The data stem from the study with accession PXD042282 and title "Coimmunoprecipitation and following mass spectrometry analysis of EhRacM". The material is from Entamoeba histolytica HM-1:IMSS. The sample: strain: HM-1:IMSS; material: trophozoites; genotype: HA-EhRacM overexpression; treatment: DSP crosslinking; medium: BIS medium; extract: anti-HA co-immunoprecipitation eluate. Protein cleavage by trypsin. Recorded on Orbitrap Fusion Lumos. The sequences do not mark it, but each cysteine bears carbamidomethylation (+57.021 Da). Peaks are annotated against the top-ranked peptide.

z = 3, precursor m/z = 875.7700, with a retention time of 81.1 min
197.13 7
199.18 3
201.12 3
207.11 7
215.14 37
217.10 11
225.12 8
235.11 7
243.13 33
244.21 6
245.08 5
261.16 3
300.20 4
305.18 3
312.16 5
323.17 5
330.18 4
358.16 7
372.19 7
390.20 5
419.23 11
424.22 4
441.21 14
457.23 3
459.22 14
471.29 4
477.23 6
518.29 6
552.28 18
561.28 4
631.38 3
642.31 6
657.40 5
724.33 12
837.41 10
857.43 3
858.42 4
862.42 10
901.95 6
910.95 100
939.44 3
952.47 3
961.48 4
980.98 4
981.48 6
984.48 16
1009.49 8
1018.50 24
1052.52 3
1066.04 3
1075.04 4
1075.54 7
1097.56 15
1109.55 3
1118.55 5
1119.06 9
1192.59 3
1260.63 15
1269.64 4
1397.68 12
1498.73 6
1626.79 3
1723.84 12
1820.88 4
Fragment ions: y4 552.28, y6 724.33, y7 837.41, y8 984.48, y9 1097.56, y10 1260.63, y11 1397.68, y12 1498.73, y13 1626.79, y14 1723.84, y14++ 862.42, y15 1820.88, y15++ 910.95, y16++ 961.48, y18++ 1018.50, y19++ 1075.04, y20++ 1118.55, b2 243.13, b3 390.20, b4 477.23, b20++ 1119.06, y15-H2O++ 901.95, y16-H2O++ 952.47, y17-H2O++ 980.98, y17-NH3++ 981.48, y18-H2O++ 1009.49, y19-H2O++ 1066.04, b2-H2O 225.12, b3-H2O 372.19, b4-H2O 459.22, a2 215.14, int SI 201.12, int FS-CO 207.11, int FS-H2O 217.10, int FS 235.11, int LF 261.16, int PPQ 323.17, int TPPQ 424.22, int HYIF 561.28, y19++ isotope 1075.54
Possible sequences:
1. ELFSIGGTPPQTHYIFLGDYVDR	0.99
PTMs: none; Formula: C122H177N29O36; Bonds covered: 17 of 22; Protein match: Serine/threonine-protein phosphatase (EHI_031240, C4M4K6); Residues: 64-86